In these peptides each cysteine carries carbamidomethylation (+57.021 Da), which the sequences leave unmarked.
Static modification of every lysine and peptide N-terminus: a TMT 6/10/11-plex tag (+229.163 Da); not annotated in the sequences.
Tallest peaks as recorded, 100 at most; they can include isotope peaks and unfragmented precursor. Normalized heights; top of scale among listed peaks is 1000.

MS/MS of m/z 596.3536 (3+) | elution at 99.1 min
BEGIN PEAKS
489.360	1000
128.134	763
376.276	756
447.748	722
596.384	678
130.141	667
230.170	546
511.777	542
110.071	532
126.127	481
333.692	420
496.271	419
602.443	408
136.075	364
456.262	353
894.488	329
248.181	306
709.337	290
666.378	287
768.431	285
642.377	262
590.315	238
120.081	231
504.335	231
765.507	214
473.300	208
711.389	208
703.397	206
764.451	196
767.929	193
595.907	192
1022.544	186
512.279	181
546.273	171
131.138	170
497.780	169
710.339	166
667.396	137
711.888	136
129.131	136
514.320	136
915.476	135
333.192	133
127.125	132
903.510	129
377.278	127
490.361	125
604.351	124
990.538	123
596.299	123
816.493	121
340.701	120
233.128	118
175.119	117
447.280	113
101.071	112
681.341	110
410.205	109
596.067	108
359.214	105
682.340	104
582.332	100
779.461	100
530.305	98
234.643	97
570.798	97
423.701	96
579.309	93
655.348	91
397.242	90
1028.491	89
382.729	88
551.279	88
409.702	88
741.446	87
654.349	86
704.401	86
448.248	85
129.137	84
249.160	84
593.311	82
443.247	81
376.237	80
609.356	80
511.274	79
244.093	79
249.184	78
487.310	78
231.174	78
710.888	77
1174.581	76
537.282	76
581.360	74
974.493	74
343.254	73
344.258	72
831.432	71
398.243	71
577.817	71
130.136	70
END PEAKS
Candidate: EHLGLDQYIIK
Est. probability: 99%
Other possibilities: none in contention
Chemical formula: C77[13C]8H137N17[15N]2O22; Theoretical neutral mass: 1786.0395 Da; Mass error: -0.3 ppm; Bond coverage: 10 of 10; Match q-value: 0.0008; Taxon: Felis catus; Neutral mass: 1786.039 Da; Peptide ends: one end was not made by the enzyme
What each peak is: 101.071 immonium Q, 110.071 immonium H, 126.127 tag reporter, 127.125 tag reporter, 128.134 tag reporter, 129.131 tag reporter, 129.137 tag reporter, 130.136 tag reporter, 130.141 tag reporter, 131.138 tag reporter, 136.075 immonium Y, 230.170 intact tag, 231.174 intact tag M+1, 244.093 internal DQ, 333.692 b4^2+, 359.214 b1, 376.276 y1, 377.278 y1 M+1, 447.748 b6^2+, 448.248 b6^2+ M+1, 489.360 y2, 490.361 y2 M+1, 496.271 b2, 511.777 b7^2+, 512.279 b7^2+ M+1, 581.360 a3, 593.311 b8^2+, 602.443 y3, 609.356 b3, 666.378 b4, 765.507 y4, 779.461 b5, 894.488 b6, 1022.544 b7

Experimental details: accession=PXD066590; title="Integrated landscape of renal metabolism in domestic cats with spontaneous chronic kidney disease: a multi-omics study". Material from Felis catus was analysed. Recorded for this sample: material: kidney medulla. The protein sample was treated with trypsin for digestion. MS used: Orbitrap Fusion Lumos.